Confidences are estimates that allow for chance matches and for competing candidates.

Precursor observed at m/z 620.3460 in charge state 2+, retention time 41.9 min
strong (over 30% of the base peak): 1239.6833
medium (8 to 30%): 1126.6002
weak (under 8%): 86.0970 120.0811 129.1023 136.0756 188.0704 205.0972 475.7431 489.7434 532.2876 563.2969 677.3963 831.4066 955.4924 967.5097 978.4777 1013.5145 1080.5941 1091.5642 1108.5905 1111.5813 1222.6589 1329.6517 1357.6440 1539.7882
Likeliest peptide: KRYDREFLL
Confidence: 99%
Modifications: none
Elemental formula: C57H90N16O15
Mass error: +0.2 ppm
Precursor neutral mass: 1238.677 Da
Order taken from the database: Y3-D4, R5-L8
Peak identities:
677.3963 → y(5)
955.4924 → y(7)
1111.5813 → y(8)
563.2969 → b(4)
1108.5905 → b(8)
831.4066 → b(6)-17
978.4777 → b(7)-17
489.7434 → b(7)-17^2+
1091.5642 → b(8)-17
1080.5941 → a(8)
1239.6833 → precursor
86.0970 → immonium L/I
120.0811 → immonium F
136.0756 → immonium Y

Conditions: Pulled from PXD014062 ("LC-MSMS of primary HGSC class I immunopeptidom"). The biological material was derived from Homo sapiens. The sample: material: ovarian tumor tissue; clinical group: high-grade serous ovarian carcinoma; extract: MHC class I immunoprecipitated peptides (W6/32). No enzymatic digestion preceded the measurement of these peptides. These spectra were measured on Q Exactive HF.